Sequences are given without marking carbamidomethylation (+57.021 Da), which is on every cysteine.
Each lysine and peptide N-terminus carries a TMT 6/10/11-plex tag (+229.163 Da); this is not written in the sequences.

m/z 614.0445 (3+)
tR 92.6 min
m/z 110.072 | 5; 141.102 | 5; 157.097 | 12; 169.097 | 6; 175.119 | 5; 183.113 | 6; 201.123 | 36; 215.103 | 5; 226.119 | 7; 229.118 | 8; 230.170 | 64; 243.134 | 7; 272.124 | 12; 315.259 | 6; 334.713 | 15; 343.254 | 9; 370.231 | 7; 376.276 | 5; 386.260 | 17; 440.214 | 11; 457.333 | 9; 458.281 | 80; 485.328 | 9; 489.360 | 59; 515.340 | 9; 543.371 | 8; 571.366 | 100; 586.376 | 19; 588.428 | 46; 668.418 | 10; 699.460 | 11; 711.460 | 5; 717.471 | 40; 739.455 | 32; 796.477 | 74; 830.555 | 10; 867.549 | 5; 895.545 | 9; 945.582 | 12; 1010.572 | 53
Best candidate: LDLPAGVDIEVKL
Confidence: 99%
Elemental formula: C79[13C]8H148N16[15N]2O24 | Theoretical neutral mass: 1839.1123 Da | Precursor mass error: -0.3 ppm | Backbone bonds with an ion: 11 of 12 | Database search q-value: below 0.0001 | Protein: Small ribosomal subunit protein uS10 (rpsJ, Q31PV6) | Location: 93-105
Peaks accounted for:
m/z 141.10: int. PA-CO
m/z 157.10: int. GV
m/z 169.10: int. PA
m/z 201.12: int. DL-CO
m/z 215.10: int. VD
m/z 226.12: int. PAG
m/z 229.12: int. DL
m/z 230.17: intact tag
m/z 243.13: int. IE
m/z 272.12: int. GVD
m/z 315.26: a1
m/z 343.25: b1
m/z 440.21: int. PAGVD
m/z 457.33: int. VK
m/z 458.28: b2
m/z 489.36: y2
m/z 543.37: a3
m/z 571.37: b3
m/z 586.38: int. EVK
m/z 588.43: y3
m/z 668.42: b4
m/z 699.46: y4-H2O
m/z 711.46: a5
m/z 717.47: y4
m/z 739.46: b5
m/z 796.48: b6
m/z 830.56: y5
m/z 867.55: a7
m/z 895.55: b7
m/z 945.58: y6
m/z 1010.57: b8

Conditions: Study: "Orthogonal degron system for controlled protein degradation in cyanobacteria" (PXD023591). Derived from Synechococcus elongatus PCC 7942 = FACHB-805. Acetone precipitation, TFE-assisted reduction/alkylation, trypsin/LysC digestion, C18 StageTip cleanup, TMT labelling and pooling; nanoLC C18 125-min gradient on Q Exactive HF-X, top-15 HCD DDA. Sample conditions: strain: PCC 7942; method: TMT labelling, nanoLC-MS/MS Q Exactive HF-X, HCD DDA; mixed conditions: uninduced, 2 h induced, 4 h induced degron system (3 replicates each). Proteolytic enzyme: trypsin.